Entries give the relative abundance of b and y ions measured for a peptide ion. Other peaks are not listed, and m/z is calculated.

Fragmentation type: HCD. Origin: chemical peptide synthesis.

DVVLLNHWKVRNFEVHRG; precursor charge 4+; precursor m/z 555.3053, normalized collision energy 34
215.103|64 [b2]
232.140|2 [y2]
234.638|1 [y4 2+]
314.171|15 [b3]
369.199|3 [y3]
369.210|3 [b9 3+]
427.255|2 [b4]
454.266|1 [b11 3+]
468.268|7 [y4]
476.593|1 [y11 3+]
489.264|1 [b8 2+]
492.281|1 [b12 3+]
507.765|8 [y8 2+]
522.280|25 [y12 3+]
553.311|1 [b9 2+]
557.299|12 [y9 2+]
560.294|27 [y13 3+]
597.310|3 [y5]
597.989|52 [y14 3+]
617.341|2 [b15 3+]
621.347|20 [y10 2+]
635.683|90 [y15 3+]
663.027|18 [b16 3+]
668.706|100 [y16 3+]
714.386|33 [y11 2+]
744.379|2 [y6]
782.916|20 [y12 2+]
839.937|24 [y13 2+]
858.422|2 [y7]
896.479|23 [y14 2+]
953.021|3 [y15 2+]

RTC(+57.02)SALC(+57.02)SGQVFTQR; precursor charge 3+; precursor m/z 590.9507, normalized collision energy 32
175.119|18 [y1]
276.150|2 [y4 2+]
288.632|2 [b5 2+]
303.178|4 [y2]
345.174|9 [b6 2+]
404.225|31 [y3]
418.187|3 [b3]
425.189|3 [b7 2+]
461.741|10 [y8 2+]
505.219|11 [b4]
551.294|100 [y4]
561.245|2 [b10 2+]
576.256|75 [b5]
650.362|64 [y5]
689.340|86 [b6]
778.421|21 [y6]
835.442|35 [y7]
849.371|29 [b7]
922.474|57 [y8]
936.403|12 [b8]
993.424|13 [b9]
1082.505|16 [y9]
1121.483|20 [b10]

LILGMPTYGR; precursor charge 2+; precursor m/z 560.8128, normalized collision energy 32
175.119|3 [y1]
227.175|41 [b2]
232.140|1 [y2]
297.156|11 [y5 2+]
340.259|2 [b3]
362.676|3 [y6 2+]
395.204|2 [y3]
397.281|5 [b4]
496.251|3 [y4]
528.321|1 [b5]
593.304|77 [y5]
724.345|11 [y6]
781.366|61 [y7]
894.450|100 [y8]
1007.534|4 [y9]